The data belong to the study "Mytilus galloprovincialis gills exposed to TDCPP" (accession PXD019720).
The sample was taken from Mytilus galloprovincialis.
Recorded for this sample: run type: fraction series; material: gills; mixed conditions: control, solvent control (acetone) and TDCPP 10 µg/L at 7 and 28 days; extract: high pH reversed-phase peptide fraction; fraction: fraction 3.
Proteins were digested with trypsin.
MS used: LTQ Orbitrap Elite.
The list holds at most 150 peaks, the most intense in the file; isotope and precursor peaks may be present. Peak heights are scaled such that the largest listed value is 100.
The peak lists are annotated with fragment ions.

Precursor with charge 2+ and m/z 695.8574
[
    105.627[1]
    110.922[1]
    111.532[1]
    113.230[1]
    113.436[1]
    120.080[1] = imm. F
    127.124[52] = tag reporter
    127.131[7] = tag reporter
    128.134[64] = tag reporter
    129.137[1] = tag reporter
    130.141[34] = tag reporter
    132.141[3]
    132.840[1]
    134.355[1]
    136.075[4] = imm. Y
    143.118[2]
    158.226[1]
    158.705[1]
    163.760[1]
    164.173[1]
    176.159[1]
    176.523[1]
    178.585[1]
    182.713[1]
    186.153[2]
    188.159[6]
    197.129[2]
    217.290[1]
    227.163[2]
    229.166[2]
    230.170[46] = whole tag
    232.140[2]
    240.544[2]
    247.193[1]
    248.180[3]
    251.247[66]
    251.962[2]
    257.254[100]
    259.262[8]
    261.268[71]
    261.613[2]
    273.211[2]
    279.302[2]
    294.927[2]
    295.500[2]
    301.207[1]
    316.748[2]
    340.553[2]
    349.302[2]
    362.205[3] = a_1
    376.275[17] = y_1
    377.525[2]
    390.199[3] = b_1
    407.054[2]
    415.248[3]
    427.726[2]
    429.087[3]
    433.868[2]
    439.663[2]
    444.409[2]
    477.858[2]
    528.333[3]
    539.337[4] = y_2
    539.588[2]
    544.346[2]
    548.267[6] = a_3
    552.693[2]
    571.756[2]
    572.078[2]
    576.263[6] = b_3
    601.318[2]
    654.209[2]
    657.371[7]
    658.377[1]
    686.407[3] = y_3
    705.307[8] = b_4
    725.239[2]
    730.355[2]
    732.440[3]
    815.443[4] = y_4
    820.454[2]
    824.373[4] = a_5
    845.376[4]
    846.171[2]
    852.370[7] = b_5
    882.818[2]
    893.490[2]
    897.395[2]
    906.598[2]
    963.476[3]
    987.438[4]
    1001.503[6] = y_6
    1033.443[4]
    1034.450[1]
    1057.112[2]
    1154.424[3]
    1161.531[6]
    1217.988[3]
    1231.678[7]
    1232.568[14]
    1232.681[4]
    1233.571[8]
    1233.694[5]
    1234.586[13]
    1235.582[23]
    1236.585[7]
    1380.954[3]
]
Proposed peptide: [+229.1629]-C[+57.0215]GEEFYK[+229.1629] - 90%
Mass error: -0.1 ppm | Intensity explained: 37% | Taxon: Mytilus galloprovincialis | Observed mass: 1389.700 Da